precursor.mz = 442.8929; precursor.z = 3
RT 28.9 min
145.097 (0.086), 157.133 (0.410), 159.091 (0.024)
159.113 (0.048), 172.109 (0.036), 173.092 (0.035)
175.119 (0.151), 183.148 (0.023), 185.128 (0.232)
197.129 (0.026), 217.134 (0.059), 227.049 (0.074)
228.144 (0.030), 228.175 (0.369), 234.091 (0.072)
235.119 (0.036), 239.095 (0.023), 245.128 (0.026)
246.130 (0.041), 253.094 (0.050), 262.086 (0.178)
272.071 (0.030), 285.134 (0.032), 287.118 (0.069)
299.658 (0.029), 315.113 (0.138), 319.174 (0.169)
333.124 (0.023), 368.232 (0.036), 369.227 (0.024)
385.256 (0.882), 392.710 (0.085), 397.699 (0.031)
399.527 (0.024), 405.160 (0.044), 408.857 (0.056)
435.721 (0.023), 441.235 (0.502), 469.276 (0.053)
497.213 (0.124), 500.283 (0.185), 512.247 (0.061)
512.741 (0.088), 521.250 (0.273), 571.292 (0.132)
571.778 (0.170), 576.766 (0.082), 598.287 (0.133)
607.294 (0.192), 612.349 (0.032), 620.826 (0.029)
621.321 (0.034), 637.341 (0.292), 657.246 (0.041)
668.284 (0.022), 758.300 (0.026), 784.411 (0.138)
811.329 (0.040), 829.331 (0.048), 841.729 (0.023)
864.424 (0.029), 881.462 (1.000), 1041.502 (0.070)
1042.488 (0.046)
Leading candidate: LATC[Carbamidomethyl]PFHDPLR
Match confidence: 0.99
Could also be: none
Modified residues: carbamidomethylation on C4
Molecular formula: C59H91N17O16S
Theoretical neutral mass: 1325.6550 Da
Bonds covered: 9 of 10
Source protein: Cystatin C (CST3, A0A3Q2I5T2)
Taxon: Equus caballus
Specificity: one end was not made by the enzyme
Assignments:
AT-CO internal 145.097
a2 157.133
AT internal 173.092
y1 175.119
b2 185.128
PF-CO internal 217.134
TC[Carbamidomethyl]-CO internal 234.091
PF internal 245.128
HD internal 253.094
TC[Carbamidomethyl] internal 262.086
FH internal 285.134
ATC[Carbamidomethyl]-H2O internal 315.113
y5++ 319.174
ATC[Carbamidomethyl] internal 333.124
y3-NH3 368.232
y3 385.256
y6++ 392.710
C[Carbamidomethyl]PF internal 405.160
y7++ 441.235
PFHD internal 497.213
y4 500.283
y8-H2O++ 512.247
y8-NH3++ 512.741
y8++ 521.250
y9++ 571.778
y10-H2O++ 598.287
y10++ 607.294
y5 637.341
y6 784.411
y7 881.462
y8 1041.502

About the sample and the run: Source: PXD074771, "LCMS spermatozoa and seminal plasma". The sample under study is from Equus caballus. Paired proteomic comparison of seminal plasma and spermatozoa fractions obtained from the same ejaculates of adult stallions. The aim is to compare abundance-based functional specialization between the two semen compartments. Sample details: material: seminal plasma. Enzyme: trypsin. Instrument used: Q Exactive HF. Fragmentation used: HCD.